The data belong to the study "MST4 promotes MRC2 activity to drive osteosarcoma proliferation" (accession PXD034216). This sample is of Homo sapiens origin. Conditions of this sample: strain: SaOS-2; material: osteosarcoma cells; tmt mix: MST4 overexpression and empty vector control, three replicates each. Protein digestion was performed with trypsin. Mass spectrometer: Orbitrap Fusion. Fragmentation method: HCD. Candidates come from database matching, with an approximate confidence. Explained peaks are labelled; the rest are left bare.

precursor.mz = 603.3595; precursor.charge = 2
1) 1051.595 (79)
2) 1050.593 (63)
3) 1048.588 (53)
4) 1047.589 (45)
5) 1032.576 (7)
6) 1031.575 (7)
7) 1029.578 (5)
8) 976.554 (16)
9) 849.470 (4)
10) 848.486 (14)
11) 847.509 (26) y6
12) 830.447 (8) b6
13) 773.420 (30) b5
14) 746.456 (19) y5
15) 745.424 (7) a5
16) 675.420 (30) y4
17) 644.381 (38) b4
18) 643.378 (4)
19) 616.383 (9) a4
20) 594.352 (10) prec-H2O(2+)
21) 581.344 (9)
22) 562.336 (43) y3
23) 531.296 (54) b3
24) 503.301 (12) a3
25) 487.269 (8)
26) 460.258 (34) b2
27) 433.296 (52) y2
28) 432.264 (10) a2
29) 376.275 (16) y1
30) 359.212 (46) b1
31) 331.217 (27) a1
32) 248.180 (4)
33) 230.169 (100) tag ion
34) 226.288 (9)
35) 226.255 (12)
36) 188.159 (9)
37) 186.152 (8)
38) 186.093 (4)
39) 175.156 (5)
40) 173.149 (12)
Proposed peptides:
#1 (tmt)-ETAIEGK(tmt) | 0.99
Chemical formula: C47[13C]8H94N10[15N]2O17
Calculated mass: 1204.7069 Da
Share of listed intensity explained: 60%
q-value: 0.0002
From protein: Nestin (NES, P48681)
Location: 508-514
Observed mass: 1204.704 Da
Order not fixed by the main ion series: none